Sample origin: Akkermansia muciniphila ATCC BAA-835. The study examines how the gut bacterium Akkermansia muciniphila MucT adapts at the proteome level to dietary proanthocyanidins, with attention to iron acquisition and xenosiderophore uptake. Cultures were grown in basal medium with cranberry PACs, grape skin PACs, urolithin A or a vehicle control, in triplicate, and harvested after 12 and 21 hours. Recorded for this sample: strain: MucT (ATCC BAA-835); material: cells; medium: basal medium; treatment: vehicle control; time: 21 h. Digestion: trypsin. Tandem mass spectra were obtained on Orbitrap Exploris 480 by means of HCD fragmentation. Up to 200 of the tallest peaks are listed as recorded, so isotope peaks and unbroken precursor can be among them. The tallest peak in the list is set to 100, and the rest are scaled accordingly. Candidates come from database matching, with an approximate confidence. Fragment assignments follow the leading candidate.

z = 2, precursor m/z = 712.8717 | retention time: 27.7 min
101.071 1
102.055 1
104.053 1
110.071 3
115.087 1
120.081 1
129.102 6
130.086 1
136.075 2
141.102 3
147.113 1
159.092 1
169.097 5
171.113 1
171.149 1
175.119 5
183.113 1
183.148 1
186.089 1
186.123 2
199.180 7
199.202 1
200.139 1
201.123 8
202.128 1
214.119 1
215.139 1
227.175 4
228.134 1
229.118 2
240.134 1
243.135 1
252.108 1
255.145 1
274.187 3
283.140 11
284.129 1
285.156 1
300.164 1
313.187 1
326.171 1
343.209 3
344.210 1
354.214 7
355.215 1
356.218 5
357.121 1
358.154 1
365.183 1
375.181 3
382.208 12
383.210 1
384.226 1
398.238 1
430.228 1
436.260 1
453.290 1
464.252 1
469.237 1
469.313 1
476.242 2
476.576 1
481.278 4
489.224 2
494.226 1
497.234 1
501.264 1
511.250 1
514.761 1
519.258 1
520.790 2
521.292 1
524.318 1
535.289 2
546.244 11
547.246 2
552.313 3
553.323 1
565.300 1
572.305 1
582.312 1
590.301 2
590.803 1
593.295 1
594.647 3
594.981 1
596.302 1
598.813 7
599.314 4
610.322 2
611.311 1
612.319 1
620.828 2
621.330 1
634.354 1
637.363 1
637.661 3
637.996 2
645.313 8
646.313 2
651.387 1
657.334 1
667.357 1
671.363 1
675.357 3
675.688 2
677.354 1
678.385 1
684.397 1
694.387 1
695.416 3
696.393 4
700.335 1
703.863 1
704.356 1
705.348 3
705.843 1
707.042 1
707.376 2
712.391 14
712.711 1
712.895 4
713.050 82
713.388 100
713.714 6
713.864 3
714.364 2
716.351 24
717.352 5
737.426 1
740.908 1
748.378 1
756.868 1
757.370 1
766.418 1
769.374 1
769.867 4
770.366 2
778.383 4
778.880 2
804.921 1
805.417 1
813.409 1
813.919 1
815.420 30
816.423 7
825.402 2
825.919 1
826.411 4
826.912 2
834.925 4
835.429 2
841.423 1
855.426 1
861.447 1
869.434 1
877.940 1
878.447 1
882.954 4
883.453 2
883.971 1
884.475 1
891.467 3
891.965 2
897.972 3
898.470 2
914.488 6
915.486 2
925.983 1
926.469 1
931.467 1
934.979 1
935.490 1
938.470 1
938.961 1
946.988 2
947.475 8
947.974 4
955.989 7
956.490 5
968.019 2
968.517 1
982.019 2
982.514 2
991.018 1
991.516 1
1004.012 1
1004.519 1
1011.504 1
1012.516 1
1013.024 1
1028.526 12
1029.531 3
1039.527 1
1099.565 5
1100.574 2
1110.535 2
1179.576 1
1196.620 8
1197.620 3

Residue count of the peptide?
Its length is 14 residues.

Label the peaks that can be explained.
175.119: y1
375.181: y3
489.224: y4
546.244: y5
645.313: y6
716.351: y7
815.420: y8
914.488: y9
1028.526: y10
1099.565: y11
1196.620: y12
598.813: y12^2+
229.118: b2
326.171: b3
511.250: b5
610.322: b6
358.154: y3-NH3
1011.504: y10-NH3
590.301: y12-NH3^2+
494.226: b5-NH3
593.295: b6-NH3
201.123: a2
703.863: parent-H2O^2+
704.356: parent-NH3^2+
141.102: PA-CO internal
169.097: PA internal
171.113: VA internal
186.089: AN internal
186.123: NV-CO internal
214.119: NV internal
228.134: AVG internal
283.140: PAN internal
285.156: ANV internal
313.187: NVV internal
382.208: PANV internal
384.226: ANVV internal
481.278: PANVV internal
552.313: PANVVA internal
202.128: a2 isotope
383.210: PANV internal isotope
547.246: y5 isotope
590.803: y12-NH3^2+ isotope
599.314: y12^2+ isotope
646.313: y6 isotope
717.352: y7 isotope
816.423: y8 isotope
915.486: y9 isotope
1029.531: y10 isotope
1100.574: y11 isotope
1197.620: y12 isotope

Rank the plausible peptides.
DIPANVVAVGNPCR (99%)
Likely also present: LIELIEGEAERARQGEPAR (3+), giving b2 227.175, y3 343.209, b3 356.218, y6 657.334, y8 884.475